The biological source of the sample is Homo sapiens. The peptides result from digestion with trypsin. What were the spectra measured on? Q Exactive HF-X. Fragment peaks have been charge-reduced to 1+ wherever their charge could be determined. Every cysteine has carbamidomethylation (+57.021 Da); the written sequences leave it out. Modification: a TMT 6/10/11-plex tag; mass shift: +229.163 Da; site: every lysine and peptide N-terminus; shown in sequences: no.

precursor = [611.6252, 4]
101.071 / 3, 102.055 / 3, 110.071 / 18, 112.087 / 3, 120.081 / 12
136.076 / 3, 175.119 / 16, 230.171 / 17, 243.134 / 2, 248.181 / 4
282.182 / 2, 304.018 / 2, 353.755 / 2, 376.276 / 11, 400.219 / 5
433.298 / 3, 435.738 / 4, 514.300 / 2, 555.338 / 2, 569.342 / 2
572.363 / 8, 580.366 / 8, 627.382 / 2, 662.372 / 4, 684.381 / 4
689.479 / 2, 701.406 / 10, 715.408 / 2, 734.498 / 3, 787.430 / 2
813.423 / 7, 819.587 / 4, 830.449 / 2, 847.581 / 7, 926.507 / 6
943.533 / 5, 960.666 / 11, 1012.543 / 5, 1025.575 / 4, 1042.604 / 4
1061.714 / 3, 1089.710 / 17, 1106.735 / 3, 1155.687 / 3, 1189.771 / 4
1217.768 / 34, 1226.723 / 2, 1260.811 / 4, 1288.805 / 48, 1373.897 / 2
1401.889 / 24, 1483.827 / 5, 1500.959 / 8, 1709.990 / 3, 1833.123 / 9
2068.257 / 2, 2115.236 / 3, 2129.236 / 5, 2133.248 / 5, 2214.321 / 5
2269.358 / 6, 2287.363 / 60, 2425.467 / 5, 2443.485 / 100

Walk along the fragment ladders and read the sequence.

A precursor at m/z 611.6252 with charge 4+ means a neutral mass of 2442.472 Da.

Take water plus a proton (19.018) as the start and read the y series from the C-terminus:
y1 175.119: +156.101 = R
y ion 572.363: +397.244 = a gap that this step does not resolve
y ion 701.406: +129.043 = E
y ion 830.449: +129.043 = E
y ion 943.533: +113.084 = L/I
y ion 1042.604: +99.071 = V
y ion 1155.687: +113.083 = L/I
y ion 1226.723: +71.036 = A
y ion 1483.827: +257.104 = a gap that could be A + W, or E + Q
y ion 1709.990: +226.163 = tentatively L/I + L/I
Gap from the last y ion to MH+: 733.49 = a gap that could be F + K(+229.16), after taking off the terminal +229.16

Start at 1.007 (a proton) and follow the b series from the N-terminus:
b2 734.498: +733.491 = a gap that could be F + K(+229.16), after taking off the terminal +229.16
b3 847.581: +113.083 = L/I
b4 960.666: +113.085 = L/I
b5 1089.710: +129.044 = E
b6 1217.768: +128.058 = Q
b7 1288.805: +71.037 = A
b8 1401.889: +113.084 = L/I
b9 1500.959: +99.070 = V
b ion 2269.358: +768.399 = a gap that this step does not resolve
Interval from the last b ion to the full peptide (MH+ less H2O): 156.11 = R

Combined: (733.491 Da)LLEQALVLEE(397.244 Da)R. These steps give only the mass of each gap. L is written for L/I.

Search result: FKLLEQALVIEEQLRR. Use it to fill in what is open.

[TMT6plex]-FK[TMT6plex] accounts for the 733.491 gap (calc. 733.489).
QLR accounts for the 397.244 gap (calc. 397.244).
Total: 2442.473 Da calculated, 2442.472 Da from the precursor.

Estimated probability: 99%
Fragment annotation:
ion	m/z
precursor	2443.485
b7	1288.805
b6	1217.768
b8	1401.889
b5	1089.710
cleaved tag	230.171
y1	175.119
imm. F	120.081
b4	960.666
y5	701.406
b9	1500.959
y4	572.363
b3	847.581
y6-NH3	813.423
b15	2269.358
y7-NH3	926.507
y7	943.533
y12	1483.827
y8	1042.604
y8-NH3	1025.575
a3	819.587
a7	1260.811
y5-NH3	684.381
a6	1189.771
imm. E	102.055
imm. R-NH3	112.087
b2	734.498
y9	1155.687
imm. Q	101.071
y14	1709.990
a5	1061.714
y6	830.449
y10	1226.723
y9-H2O++	569.342
a8	1373.897
y4-NH3	555.338
internal-LE	243.134